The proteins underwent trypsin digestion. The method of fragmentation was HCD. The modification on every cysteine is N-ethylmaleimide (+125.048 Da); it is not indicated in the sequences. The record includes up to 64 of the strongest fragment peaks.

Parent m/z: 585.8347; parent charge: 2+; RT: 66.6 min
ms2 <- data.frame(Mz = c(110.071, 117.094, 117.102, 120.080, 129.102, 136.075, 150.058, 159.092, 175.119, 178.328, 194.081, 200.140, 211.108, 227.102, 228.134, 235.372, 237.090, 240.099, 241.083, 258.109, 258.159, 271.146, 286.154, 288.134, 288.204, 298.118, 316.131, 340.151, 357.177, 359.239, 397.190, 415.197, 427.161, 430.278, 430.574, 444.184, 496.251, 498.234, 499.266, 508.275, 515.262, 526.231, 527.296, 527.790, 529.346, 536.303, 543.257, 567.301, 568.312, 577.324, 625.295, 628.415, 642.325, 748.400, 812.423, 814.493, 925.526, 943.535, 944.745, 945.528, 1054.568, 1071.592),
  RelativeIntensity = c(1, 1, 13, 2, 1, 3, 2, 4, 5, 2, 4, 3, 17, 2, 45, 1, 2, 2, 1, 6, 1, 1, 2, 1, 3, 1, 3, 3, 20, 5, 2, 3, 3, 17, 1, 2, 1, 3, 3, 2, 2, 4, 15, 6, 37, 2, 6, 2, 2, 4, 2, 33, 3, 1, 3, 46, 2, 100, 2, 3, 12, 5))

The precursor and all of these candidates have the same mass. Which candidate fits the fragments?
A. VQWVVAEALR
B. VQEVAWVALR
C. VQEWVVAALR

C
Per candidate, the matched b and y ions number 8 for A, 10 for B and 15 for C.

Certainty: 0.99
What each peak is: immonium W (159.09), y1 (175.12), a2 (200.14), b2-NH3 (211.11), b2 (228.13), QE-H2O internal (240.10), QE internal (258.11), WV-CO internal (258.16), WV internal (286.15), EW-CO internal (288.13), y2 (288.20), EW-H2O internal (298.12), EW internal (316.13), b3-NH3 (340.15), b3 (357.18), y3 (359.24), EWV-H2O internal (397.19), EWV internal (415.20), y4 (430.28), a4 (515.26), b4-NH3 (526.23), y9-H2O^2+ (527.30), y9-NH3^2+ (527.79), y5 (529.35), y9^2+ (536.30), b4 (543.26), prec-NH3^2+ (577.32), b5-NH3 (625.30), y6 (628.42), b5 (642.33), b7 (812.42), y7 (814.49), y8-H2O (925.53), y8 (943.54), y9-NH3 (1054.57), y9 (1071.59)